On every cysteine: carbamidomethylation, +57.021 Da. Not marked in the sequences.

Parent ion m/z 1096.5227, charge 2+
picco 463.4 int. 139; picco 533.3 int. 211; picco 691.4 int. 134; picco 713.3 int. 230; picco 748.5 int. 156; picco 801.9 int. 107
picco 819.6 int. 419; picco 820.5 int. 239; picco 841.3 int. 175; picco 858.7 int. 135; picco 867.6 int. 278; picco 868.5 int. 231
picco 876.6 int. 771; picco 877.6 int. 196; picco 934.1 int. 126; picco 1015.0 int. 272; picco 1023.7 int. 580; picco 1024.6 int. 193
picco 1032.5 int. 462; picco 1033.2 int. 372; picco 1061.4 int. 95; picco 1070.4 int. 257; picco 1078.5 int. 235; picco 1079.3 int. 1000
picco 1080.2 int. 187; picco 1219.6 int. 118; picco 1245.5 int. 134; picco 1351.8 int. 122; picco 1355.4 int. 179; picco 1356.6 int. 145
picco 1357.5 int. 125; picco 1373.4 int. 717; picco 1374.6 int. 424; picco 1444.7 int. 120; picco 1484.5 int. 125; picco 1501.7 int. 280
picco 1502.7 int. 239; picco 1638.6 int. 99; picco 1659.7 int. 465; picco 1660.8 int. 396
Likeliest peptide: VIIDLHGAPGSQNGYDNSGQK with a sodium ion in place of a proton (+21.982 Da); the site is not settled
Match probability: 40%
Lower-ranked matches: none found
Neutral mass: 2191.031 Da
Peak assignments:
picco 463.4 int. 139 = none; picco 533.3 int. 211 = y(5); picco 691.4 int. 134 = b(6); picco 713.3 int. 230 = none; picco 748.5 int. 156 = b(7); picco 801.9 int. 107 = none
picco 819.6 int. 419 = b(8); picco 820.5 int. 239 = b(8) iso1; picco 841.3 int. 175 = none; picco 858.7 int. 135 = none; picco 867.6 int. 278 = y(17)-H2O++; picco 868.5 int. 231 = none
picco 876.6 int. 771 = y(17)++; picco 877.6 int. 196 = none; picco 934.1 int. 126 = y(18)++; picco 1015.0 int. 272 = none; picco 1023.7 int. 580 = b(20)++; picco 1024.6 int. 193 = none
picco 1032.5 int. 462 = none; picco 1033.2 int. 372 = none; picco 1061.4 int. 95 = none; picco 1070.4 int. 257 = none; picco 1078.5 int. 235 = none; picco 1079.3 int. 1000 = none
picco 1080.2 int. 187 = none; picco 1219.6 int. 118 = y(11); picco 1245.5 int. 134 = none; picco 1351.8 int. 122 = none; picco 1355.4 int. 179 = none; picco 1356.6 int. 145 = none
picco 1357.5 int. 125 = none; picco 1373.4 int. 717 = y(13); picco 1374.6 int. 424 = y(13) iso1; picco 1444.7 int. 120 = y(14); picco 1484.5 int. 125 = none; picco 1501.7 int. 280 = y(15)
picco 1502.7 int. 239 = y(15) iso1; picco 1638.6 int. 99 = y(16); picco 1659.7 int. 465 = b(16); picco 1660.8 int. 396 = b(16) iso1

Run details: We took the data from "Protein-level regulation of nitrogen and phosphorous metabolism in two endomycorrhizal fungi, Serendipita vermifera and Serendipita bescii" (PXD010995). Sample: Serendipita vermifera MAFF 305830. Experimental condition: method: 2D LC-MS/MS, LTQ Orbitrap. Proteins were cut into peptides with trypsin. Expect fragment mass errors of up to 0.5 m/z.